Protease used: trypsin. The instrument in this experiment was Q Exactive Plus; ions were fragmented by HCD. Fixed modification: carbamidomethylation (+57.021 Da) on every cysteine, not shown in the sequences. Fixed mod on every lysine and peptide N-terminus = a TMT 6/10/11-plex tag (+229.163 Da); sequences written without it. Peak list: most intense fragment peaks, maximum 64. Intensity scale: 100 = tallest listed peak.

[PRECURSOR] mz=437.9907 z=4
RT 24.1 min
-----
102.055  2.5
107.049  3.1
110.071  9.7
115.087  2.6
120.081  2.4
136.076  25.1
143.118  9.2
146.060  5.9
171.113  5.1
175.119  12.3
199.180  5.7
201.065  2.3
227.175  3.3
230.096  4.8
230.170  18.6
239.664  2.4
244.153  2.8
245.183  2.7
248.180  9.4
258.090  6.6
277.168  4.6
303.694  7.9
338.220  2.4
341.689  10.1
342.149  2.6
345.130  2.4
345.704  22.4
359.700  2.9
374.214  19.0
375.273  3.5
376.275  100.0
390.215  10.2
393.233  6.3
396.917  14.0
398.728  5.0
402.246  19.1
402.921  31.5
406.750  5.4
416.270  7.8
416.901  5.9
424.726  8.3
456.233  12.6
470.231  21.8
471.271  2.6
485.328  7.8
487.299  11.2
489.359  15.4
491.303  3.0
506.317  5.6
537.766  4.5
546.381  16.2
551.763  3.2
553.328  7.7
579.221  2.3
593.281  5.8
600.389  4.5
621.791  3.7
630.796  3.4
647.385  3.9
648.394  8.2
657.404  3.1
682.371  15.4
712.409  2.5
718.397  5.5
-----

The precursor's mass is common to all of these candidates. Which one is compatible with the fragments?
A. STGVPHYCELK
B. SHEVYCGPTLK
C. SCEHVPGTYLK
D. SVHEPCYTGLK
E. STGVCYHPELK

Option D, SVHEPCYTGLK. Compare the matched b and y ions: 4 for A, 6 for B, 5 for C, 13 for D and 4 for E.

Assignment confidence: confident
Assignments: 102.055 -> Imm-E, 110.071 -> Imm-H, 136.076 -> Imm-Y, 143.118 -> internal GL-CO, 171.113 -> internal GL, 230.096 -> internal PC-CO, 230.170 -> cleaved tag, 245.183 -> y2++, 258.090 -> internal PC, 277.168 -> b3++, 341.689 -> b4++, 376.275 -> y1, 390.215 -> b5++, 416.270 -> b2, 470.231 -> b6++, 489.359 -> y2, 546.381 -> y3, 551.763 -> b7++, 553.328 -> b3, 579.221 -> internal PCYTG, 593.281 -> b8-H2O++, 621.791 -> b9-H2O++, 630.796 -> b9++, 682.371 -> b4